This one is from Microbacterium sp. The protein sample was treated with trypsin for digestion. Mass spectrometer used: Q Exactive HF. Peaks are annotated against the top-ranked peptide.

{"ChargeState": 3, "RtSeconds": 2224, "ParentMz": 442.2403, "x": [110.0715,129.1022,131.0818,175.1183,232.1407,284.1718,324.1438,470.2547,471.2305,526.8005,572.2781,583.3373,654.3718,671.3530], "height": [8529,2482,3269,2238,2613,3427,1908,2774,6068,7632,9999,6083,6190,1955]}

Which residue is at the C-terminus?
Lysine, K.

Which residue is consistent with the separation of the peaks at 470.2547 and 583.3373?
The two peaks differ by 113.0826; this matches leucine or isoleucine (L/I), residue mass 113.0841.

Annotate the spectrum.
{"284.1718": "y2", "470.2547": "y3", "583.3373": "y4", "654.3718": "y5", "471.2305": "b5", "572.2781": "b6", "671.3530": "b7", "129.1022": "y1-H2O", "324.1438": "int. WH", "110.0715": "Imm-H"}

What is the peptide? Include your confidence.
1. AGRADTVALWHK, 0.99

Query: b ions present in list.
b5, b6 and b7.